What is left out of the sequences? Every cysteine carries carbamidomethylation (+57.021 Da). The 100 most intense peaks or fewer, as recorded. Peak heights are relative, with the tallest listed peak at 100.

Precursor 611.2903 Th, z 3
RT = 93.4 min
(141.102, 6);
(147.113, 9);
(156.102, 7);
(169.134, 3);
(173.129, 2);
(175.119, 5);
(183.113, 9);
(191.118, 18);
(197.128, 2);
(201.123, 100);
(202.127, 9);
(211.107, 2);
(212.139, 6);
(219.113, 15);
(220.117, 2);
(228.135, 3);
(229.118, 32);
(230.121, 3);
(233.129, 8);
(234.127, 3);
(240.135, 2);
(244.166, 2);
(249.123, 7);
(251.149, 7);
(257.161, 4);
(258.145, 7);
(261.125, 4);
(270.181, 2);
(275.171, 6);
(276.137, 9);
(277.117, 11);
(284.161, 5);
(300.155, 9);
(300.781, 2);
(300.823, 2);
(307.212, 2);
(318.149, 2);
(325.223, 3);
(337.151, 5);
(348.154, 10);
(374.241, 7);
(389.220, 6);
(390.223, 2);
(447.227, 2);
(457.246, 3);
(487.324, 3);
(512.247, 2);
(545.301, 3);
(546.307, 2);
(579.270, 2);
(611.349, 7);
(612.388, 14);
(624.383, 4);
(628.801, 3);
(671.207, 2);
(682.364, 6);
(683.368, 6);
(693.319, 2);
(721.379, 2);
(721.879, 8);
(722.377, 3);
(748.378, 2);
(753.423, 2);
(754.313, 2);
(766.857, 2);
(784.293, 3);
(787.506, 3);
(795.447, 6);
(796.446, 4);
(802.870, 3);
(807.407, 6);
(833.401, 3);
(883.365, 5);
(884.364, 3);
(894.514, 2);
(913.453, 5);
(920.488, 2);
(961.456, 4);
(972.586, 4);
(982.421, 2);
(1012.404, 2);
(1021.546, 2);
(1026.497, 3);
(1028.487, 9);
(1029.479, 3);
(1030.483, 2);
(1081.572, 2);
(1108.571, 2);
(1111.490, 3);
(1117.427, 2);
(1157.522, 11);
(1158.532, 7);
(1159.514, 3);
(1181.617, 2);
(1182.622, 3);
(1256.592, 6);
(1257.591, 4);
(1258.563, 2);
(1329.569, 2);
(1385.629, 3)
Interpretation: DIAFEVEDCEHIVQK [99%]
Error: +1.8 ppm | Bond coverage: 13 of 14 | Source protein: 4-hydroxyphenylpyruvate dioxygenase (Hpd, P32755) | Position in protein: 95-109 | Organism: Rattus norvegicus | Precursor neutral mass: 1830.849 Da | Residues whose order the peaks leave open: D1-I2
Interpreted peaks: 201.123 [a2], 229.118 [b2], 191.118 [int(AF-CO)], 219.113 [int(AF)], 1157.522 [y9], 277.117 [int(FE)], 348.154 [int(AFE)], 147.113 [y1], 202.127 [a2 M+1], 300.155 [b3], 1028.487 [y8], 1158.532 [y9 M+1], 374.241 [y3], 258.145 [y2-NH3], 249.123 [int(FE-CO)], 251.149 [int(HI)], 275.171 [y2], 1256.592 [y10], 913.453 [y7], 624.383 [y5], 1257.591 [y10 M+1], 257.161 [y2-H2O], 228.135 [int(VQ)], 1385.629 [y11], 230.121 [b2 M+1], 487.324 [y4], 628.801 [y10²⁺], 447.227 [b4], 220.117 [int(AF) M+1], 766.857 [y12²⁺], 693.319 [y11²⁺], 579.270 [y9²⁺], 244.166 [y4²⁺], 753.423 [y6], 211.107 [b2-H2O]
Probable co-eluting peptide: M[Oxidation]KLPYTDAVLHEIQR, charge 3, m/z 610.66; its peaks: 175.119 [y1], 276.137 [b2], 389.220 [b3], 545.301 [y4], 682.364 [y5], 795.447 [y6], 894.514 [y7]

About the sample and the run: The biological material was derived from Rattus norvegicus. Experimental condition: strain: Sprague-Dawley; material: liver; treatment: disulfiram; dose: 100 mg/kg body weight; medium: standard diet; time: 12 weeks. For digestion, trypsin was used. The spectra come from Q Exactive, and fragmentation was by HCD.